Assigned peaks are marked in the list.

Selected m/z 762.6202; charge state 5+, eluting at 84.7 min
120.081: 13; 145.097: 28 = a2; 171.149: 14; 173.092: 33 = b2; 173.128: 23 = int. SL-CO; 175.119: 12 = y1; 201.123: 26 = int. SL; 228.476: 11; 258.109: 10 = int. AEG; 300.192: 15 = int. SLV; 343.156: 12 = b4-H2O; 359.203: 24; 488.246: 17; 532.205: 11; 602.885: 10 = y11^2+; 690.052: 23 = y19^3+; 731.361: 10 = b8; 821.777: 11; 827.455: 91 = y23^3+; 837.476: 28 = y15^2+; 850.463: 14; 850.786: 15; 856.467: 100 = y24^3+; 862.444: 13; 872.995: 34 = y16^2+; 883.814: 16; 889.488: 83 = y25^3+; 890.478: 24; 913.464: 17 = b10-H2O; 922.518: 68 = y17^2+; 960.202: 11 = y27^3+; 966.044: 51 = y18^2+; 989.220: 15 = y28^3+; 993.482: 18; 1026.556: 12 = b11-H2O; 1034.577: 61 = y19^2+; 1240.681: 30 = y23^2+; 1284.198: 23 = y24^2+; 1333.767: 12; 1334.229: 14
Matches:
* TATSLAEGLSLVVSPDSIHSVAPENEGRLVHIIGALR (confidence 90%)
Chemical formula: C166H278N48O54
Matched intensity: 79%
Bond coverage: 14 of 36
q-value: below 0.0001
Source protein: Transmembrane protein 43 (TMEM43, Q9BTV4)
Residues: 60-96
Stretches of unproven order: T1-A2, T3-G8, L11-V12, P15-I18, P23-E26, G27-L36

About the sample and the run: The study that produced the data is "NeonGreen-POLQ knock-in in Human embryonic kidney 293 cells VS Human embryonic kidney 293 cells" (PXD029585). Source organism: Homo sapiens. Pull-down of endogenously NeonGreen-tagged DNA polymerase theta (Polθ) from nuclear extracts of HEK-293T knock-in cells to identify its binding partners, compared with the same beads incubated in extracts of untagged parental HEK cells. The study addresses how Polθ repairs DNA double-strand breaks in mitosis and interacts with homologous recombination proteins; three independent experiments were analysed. The sample: strain: HEK-293T; material: nuclear extract; extract: mNeonGreen-Trap immunoprecipitation. Protein cleavage by trypsin. Spectra from Orbitrap Exploris 480, fragmentation method HCD.